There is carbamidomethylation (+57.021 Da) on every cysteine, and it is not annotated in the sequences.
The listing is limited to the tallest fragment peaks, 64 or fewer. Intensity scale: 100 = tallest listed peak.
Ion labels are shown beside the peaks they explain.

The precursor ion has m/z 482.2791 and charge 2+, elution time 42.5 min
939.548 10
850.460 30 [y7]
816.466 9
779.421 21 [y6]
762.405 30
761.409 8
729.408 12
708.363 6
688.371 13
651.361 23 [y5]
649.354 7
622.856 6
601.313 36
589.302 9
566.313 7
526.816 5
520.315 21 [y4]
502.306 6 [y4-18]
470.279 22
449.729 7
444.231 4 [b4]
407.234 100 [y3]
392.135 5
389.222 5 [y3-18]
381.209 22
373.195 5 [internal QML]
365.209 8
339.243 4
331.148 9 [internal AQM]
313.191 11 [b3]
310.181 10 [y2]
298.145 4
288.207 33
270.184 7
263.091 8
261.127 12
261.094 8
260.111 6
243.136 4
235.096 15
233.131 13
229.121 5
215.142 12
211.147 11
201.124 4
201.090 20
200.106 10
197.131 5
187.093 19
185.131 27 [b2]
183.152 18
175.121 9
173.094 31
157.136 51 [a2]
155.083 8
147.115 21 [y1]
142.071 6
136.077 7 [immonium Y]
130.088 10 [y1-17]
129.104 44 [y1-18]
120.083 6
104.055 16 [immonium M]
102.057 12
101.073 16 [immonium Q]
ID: LAQMLPYK
Match confidence: 0.99
Modifications: none | Formula: C45H74N10O11S | Calculated mass: 962.5259 Da | Error: +18.4 ppm | Intensity explained: 46% | Backbone bonds with an ion: 7 of 7 | Observed mass: 962.544 Da | Order not shown by the fragments: none
Probable second peptide in the scan: MMELPIKPQNSR/3 at m/z 481.93, with y1 175.121, b2 263.091, b3 392.135, y5 601.313, y6 729.408, y8 939.548

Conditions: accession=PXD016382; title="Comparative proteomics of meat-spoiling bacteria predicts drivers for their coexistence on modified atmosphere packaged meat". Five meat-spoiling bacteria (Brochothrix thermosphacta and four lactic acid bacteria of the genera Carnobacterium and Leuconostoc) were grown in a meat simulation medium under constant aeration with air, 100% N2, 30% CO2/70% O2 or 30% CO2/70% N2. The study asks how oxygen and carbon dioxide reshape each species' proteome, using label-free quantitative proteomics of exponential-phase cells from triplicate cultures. Conditions of this sample: material: bacterial cells; medium: meat simulation medium; time: exponential growth phase. Digest: trypsin. Mass spectrometer: Q Exactive HF-X. Fragmentation method: HCD.